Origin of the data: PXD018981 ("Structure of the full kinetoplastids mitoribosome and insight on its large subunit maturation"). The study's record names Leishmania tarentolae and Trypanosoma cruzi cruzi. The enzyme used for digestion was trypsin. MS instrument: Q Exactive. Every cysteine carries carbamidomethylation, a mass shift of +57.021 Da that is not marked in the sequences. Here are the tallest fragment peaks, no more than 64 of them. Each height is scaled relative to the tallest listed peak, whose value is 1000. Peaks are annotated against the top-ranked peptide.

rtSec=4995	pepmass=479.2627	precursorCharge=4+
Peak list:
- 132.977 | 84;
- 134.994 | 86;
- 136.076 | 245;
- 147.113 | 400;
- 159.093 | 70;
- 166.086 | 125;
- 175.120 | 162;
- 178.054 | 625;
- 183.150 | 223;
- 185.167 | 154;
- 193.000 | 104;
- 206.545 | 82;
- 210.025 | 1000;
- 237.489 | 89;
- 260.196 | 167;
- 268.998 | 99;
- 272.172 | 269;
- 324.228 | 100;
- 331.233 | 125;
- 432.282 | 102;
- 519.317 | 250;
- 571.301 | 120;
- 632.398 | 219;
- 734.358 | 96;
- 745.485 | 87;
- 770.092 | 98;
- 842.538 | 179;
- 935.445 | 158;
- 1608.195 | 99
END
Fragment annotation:
mz,ion
147.11,y1
260.20,y2
331.23,y3
432.28,y4
519.32,y5
632.40,y6
745.49,y7
842.54,y8
935.45,b7
324.23,internal PLL
Suggested sequence: VM[+15.9949]RFEQQHPLLSTALK
Confidence in the match: very high, 99%
PTMs: oxidation on M2
Molecular formula: C85H140N24O24S
Error: +1.2 ppm
Explained intensity: 32%
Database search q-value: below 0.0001
From protein: Uncharacterized protein (LtaPh_2005600, A0A640KEI6)
Position in protein: 129-144
Residues the ladder does not order: V1-Q7